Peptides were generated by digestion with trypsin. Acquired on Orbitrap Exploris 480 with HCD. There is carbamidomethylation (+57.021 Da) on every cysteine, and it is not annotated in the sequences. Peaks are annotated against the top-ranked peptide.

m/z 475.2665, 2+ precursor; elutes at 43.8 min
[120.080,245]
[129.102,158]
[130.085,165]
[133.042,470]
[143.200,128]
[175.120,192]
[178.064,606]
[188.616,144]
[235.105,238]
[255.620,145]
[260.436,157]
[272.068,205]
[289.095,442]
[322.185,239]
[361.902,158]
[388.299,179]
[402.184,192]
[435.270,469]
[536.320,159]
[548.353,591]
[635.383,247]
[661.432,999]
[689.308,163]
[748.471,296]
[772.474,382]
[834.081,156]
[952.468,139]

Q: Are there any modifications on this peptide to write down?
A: The answer is no.

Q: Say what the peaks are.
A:
y(1)	175.12
y(2)	322.19
y(3)	435.27
y(4)	548.35
y(5)	661.43
b(2)	289.10
b(3)	402.18
y(6)-NH3	772.47
b(2)-NH3	272.07
a(1)	133.04
imm. F	120.08

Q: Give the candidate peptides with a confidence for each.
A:
1. CQILIFR	near certain

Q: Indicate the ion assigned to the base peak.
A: The peak at m/z 661.432 comes from y(5), that is, the last 5 residues (ILIFR), charge 1+.

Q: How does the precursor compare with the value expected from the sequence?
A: m/z calculated: 475.2680. Resulting error: -3.2 ppm.

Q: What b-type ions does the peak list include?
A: b2 and b3.